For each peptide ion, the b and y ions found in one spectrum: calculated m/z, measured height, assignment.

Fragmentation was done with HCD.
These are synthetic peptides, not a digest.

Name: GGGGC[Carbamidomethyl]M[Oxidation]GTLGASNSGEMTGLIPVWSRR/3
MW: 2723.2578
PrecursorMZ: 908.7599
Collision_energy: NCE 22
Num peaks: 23
175.119 4 y1+
229.093 4 b4+
302.669 3 y4++
389.124 9 b5+
400.730 73 y6++
457.272 18 y7++
536.159 11 b6+
542.325 7 y9++
592.849 6 y10++
658.369 4 y11++
694.228 4 b8+
751.401 5 y13++
794.917 5 y14++
807.312 14 b9+
851.938 8 y15++
895.454 33 y16++
930.973 17 y17++
959.484 100 y18++
1016.026 44 y19++
1066.549 16 y20++
1095.060 46 y21++
1168.578 21 y22++
1924.820 4 b21+

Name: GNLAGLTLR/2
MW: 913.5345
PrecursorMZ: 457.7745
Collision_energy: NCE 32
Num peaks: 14
172.072 59 b2+
175.119 10 y1+
251.671 1 y4++
285.156 22 b3+
288.203 4 y2+
315.700 1 y6++
356.193 2 b4+
389.251 11 y3+
413.214 1 b5+
502.335 7 y4+
526.298 1 b6+
559.356 100 y5+
630.393 81 y6+
743.477 17 y7+

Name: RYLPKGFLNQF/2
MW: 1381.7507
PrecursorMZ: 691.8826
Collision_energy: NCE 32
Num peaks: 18
166.086 16 y1+
294.145 13 y2+
320.172 11 b2+
358.216 2 b6++
408.188 7 y3+
431.750 10 b7++
433.256 100 b3+
488.292 13 b8++
530.309 8 b4+
545.314 22 b9++
609.343 19 b10++
658.404 35 b5+
715.425 13 b6+
853.457 2 y7+
862.493 27 b7+
950.509 17 y8+
975.577 35 b8+
1089.620 37 b9+

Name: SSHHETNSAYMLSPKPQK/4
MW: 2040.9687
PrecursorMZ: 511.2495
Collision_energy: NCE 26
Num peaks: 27
147.113 46 y1+
227.098 18 b6+++
299.190 18 y5++
340.143 31 b6++
342.706 28 y6++
372.224 37 y3+
397.165 43 b7++
399.248 27 y7++
440.681 35 b8++
449.189 16 b4+
455.239 17 y12+++
464.768 27 y8++
476.199 60 b9++
546.299 79 y9++
557.731 100 b10++
577.622 15 y15+++
581.818 41 y10++
597.372 50 y5+
623.251 48 b11++
623.309 49 y16+++
625.334 71 y11++
632.628 15 b17+++
682.356 43 y12++
684.404 70 y6+
797.488 34 y7+
928.528 21 y8+
951.391 16 b9+

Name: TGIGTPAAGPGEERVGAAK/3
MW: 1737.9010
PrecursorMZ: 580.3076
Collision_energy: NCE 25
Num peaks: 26
147.113 1 y1+
159.076 7 b2+
218.150 1 y2+
272.160 8 b3+
301.193 1 y6++
329.182 4 b4+
365.714 1 y7++
430.230 8 b5+
430.235 8 y8++
507.272 1 y10++
535.783 4 y11++
571.302 7 y12++
601.378 1 y6+
606.820 4 y13++
655.347 100 y14++
697.357 1 b15++
705.870 10 y15++
725.868 5 b16++
726.378 2 b9+
730.421 1 y7+
734.381 55 y16++
790.923 5 y17++
819.434 2 y18++
1013.537 1 y10+
1070.559 2 y11+
1141.596 1 y12+